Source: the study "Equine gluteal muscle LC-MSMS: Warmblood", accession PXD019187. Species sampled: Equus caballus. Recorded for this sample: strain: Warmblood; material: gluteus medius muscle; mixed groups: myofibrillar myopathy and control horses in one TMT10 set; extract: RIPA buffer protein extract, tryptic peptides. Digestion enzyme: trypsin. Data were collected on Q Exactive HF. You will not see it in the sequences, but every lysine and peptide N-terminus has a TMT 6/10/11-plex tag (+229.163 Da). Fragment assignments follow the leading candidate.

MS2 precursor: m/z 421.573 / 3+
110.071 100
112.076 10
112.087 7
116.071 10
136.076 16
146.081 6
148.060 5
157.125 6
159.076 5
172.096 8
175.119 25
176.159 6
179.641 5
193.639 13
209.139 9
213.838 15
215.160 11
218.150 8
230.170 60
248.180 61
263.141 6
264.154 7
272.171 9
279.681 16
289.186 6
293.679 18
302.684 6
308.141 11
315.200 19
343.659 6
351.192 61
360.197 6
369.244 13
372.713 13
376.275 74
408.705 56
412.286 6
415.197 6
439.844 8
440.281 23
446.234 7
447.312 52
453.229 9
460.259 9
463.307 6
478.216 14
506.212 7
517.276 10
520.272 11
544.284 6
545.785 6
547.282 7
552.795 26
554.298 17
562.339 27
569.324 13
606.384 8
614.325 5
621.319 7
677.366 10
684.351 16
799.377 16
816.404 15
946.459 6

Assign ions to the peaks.
376.275 y1 | 447.312 y2 | 562.339 y3 | 677.366 y4 | 193.639 b1²⁺ | 293.679 b3²⁺ | 351.192 b4²⁺ | 816.404 b5 | 408.705 b5²⁺ | 440.281 b2-NH3 | 569.324 b3-NH3 | 684.351 b4-NH3 | 799.377 b5-NH3 | 112.087 R-NH3 immonium | 230.170 whole tag

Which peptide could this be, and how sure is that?
RAEDDAK
ID confidence: firm

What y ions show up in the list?
y1, y2, y3 and y4.

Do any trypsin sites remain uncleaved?
The enzyme failed to cut after R1, giving a count of 1.

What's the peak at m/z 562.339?
The ion y3 gives the peak at m/z 562.339; it corresponds to the last 3 residues (DAK), charge 1+.